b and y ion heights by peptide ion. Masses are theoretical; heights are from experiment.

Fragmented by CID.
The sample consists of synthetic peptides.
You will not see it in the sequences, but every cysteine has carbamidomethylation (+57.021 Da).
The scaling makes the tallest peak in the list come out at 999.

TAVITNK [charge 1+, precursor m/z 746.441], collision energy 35
(261.156,290) [y2] (272.160,390) [b3] (362.203,999) [y3] (385.245,220) [b4]
(475.287,779) [y4] (486.292,210) [b5] (574.356,450) [y5] (600.335,170) [b6]
(645.393,50) [y6]

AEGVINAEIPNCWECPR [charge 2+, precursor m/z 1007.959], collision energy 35
(432.202,40) [y3] (470.261,30) [b5] (561.245,20) [y4] (584.304,30) [b6]
(655.341,30) [b7] (747.324,20) [y5] (773.332,10) [y12 2+] (784.384,130) [b8]
(829.874,10) [y13 2+] (879.409,70) [y14 2+] (897.468,360) [b9] (907.355,40) [y6]
(972.441,40) [y16 2+] (1021.398,10) [y7] (1108.563,10) [b11] (1118.451,999) [y8]
(1231.535,160) [y9] (1268.594,20) [b12] (1360.577,80) [y10] (1431.614,60) [y11]
(1545.657,100) [y12] (1583.716,20) [b14] (1658.741,10) [y13] (1743.746,20) [b15]

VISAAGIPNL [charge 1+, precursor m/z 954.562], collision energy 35
(343.198,80) [y3] (499.287,280) [b6] (513.303,50) [y5] (584.340,180) [y6]
(612.372,999) [b7] (655.377,20) [y7] (742.409,30) [y8] (823.467,50) [b9]

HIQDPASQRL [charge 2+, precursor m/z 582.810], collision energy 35
(251.150,340) [b2] (375.182,30) [b7 2+] (379.209,30) [b3] (416.262,10) [y3]
(457.738,20) [y8 2+] (494.236,719) [b4] (503.294,30) [y4] (514.280,60) [y9 2+]
(517.262,220) [b9 2+] (574.331,300) [y5] (662.326,20) [b6] (671.383,999) [y6]
(749.358,10) [b7] (786.410,160) [y7] (914.469,619) [y8] (1027.553,70) [y9]

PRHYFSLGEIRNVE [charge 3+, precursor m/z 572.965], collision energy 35
(247.129,20) [y2] (254.161,10) [b2] (277.645,20) [b4 2+] (351.180,130) [b5 2+]
(361.172,20) [y3] (391.220,40) [b3] (394.696,140) [b6 2+] (408.714,20) [y7 2+]
(451.238,460) [b7 2+] (465.256,60) [y8 2+] (479.748,230) [b8 2+] (508.772,50) [y9 2+]
(517.273,110) [y4] (544.270,340) [b9 2+] (554.283,70) [b4] (600.812,80) [b10 2+]
(630.357,170) [y5] (663.838,20) [y11 2+] (678.862,90) [b11 2+] (701.352,60) [b5]
(732.367,20) [y12 2+] (735.884,320) [b12 2+] (759.400,130) [y6] (785.418,999) [b13 2+]
(788.384,80) [b6] (816.421,509) [y7] (901.468,40) [b7] (929.505,50) [y8]
(958.489,10) [b8] (1016.537,70) [y9]

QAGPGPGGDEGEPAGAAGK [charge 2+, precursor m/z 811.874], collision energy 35
(257.124,25) [b3] (275.171,101) [y3] (346.208,38) [y4] (379.196,13) [y9 2+]
(403.230,63) [y5] (411.199,25) [b5] (474.267,51) [y6] (508.251,101) [b6]
(529.741,25) [y12 2+] (558.252,25) [y13 2+] (565.273,38) [b7] (571.320,797) [y7]
(606.778,63) [y14 2+] (622.294,89) [b8] (635.289,38) [y15 2+] (683.815,999) [y16 2+]
(700.362,63) [y8] (712.326,253) [y17 2+] (737.321,215) [b9] (747.845,354) [y18 2+]
(757.384,266) [y9] (866.364,63) [b10] (886.427,253) [y10] (923.385,25) [b11]
(1001.453,76) [y11] (1052.428,379) [b12] (1058.475,63) [y12] (1115.496,38) [y13]
(1149.481,38) [b13] (1212.549,177) [y14] (1220.518,51) [b14] (1348.576,101) [b16]
(1366.623,38) [y16] (1419.614,76) [b17]

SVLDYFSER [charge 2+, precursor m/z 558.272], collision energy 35
(175.119,20) [y1] (187.108,260) [b2] (300.192,110) [b3] (304.162,50) [y2]
(391.194,220) [y3] (415.219,120) [b4] (465.222,549) [y7 2+] (514.756,30) [y8 2+]
(538.262,350) [y4] (578.282,100) [b5] (701.325,310) [y5] (725.350,80) [b6]
(812.383,30) [b7] (816.352,480) [y6] (929.436,999) [y7] (941.425,20) [b8]

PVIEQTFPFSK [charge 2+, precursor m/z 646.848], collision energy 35
(197.128,170) [b2] (234.145,40) [y2] (310.213,130) [b3] (381.213,30) [y3]
(427.724,30) [y7 2+] (439.255,190) [b4] (478.266,709) [y4] (548.787,70) [y9 2+]
(567.314,170) [b5] (625.334,320) [y5] (668.361,80) [b6] (726.382,320) [y6]
(815.430,190) [b7] (854.441,340) [y7] (912.483,20) [b8] (983.483,569) [y8]
(1059.551,50) [b9] (1096.567,999) [y9] (1146.583,30) [b10] (1195.636,50) [y10]

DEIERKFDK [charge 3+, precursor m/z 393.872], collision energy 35
(147.113,50) [y1] (205.108,20) [y3 2+] (245.077,200) [b2] (262.140,10) [y2]
(347.206,150) [y5 2+] (358.161,40) [b3] (386.203,10) [b6 2+] (409.208,40) [y3]
(411.727,130) [y6 2+] (459.738,140) [b7 2+] (468.269,999) [y7 2+] (487.203,50) [b4]
(517.251,290) [b8 2+] (532.790,50) [y8 2+] (537.303,50) [y4]

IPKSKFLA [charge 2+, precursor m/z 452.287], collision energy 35
(203.139,40) [y2] (211.144,30) [b2] (277.687,10) [b5 2+] (339.239,100) [b3]
(347.218,230) [y6 2+] (351.221,90) [b6 2+] (395.745,999) [y7 2+] (407.763,170) [b7 2+]
(554.366,20) [b5] (565.334,80) [y5] (693.429,120) [y6] (701.434,80) [b6]
(790.482,100) [y7]

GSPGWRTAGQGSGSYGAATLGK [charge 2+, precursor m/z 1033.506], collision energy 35
(299.135,14) [b4] (317.218,42) [y3] (418.266,70) [y4] (485.214,56) [b5]
(489.303,113) [y5] (506.259,28) [y11 2+] (528.255,28) [b11 2+] (534.770,28) [y12 2+]
(560.340,56) [y6] (571.771,42) [b12 2+] (598.799,70) [y13 2+] (617.362,70) [y7]
(627.310,28) [y14 2+] (641.315,98) [b6] (725.329,28) [b15 2+] (742.363,56) [b7]
(753.840,42) [b16 2+] (780.425,155) [y8] (789.358,42) [b17 2+] (791.403,42) [y17 2+]
(813.400,127) [b8] (824.877,70) [b18 2+] (867.457,84) [y9] (870.422,127) [b9]
(875.401,141) [b19 2+] (884.442,56) [y18 2+] (924.479,239) [y10] (931.943,28) [b20 2+]
(960.453,239) [b21 2+] (961.479,999) [y20 2+] (998.480,380) [b10] (1004.995,183) [y21 2+]
(1011.511,506) [y11] (1055.502,113) [b11] (1068.532,84) [y12] (1142.534,197) [b12]
(1196.591,42) [y13] (1199.555,113) [b13] (1253.612,225) [y14] (1286.587,113) [b14]
(1324.649,70) [y15] (1425.697,127) [y16] (1449.651,169) [b15] (1506.672,141) [b16]
(1577.709,155) [b17] (1581.798,70) [y17] (1648.746,352) [b18] (1749.794,155) [b19]
(1824.899,42) [y19] (1862.878,113) [b20] (1919.899,56) [b21]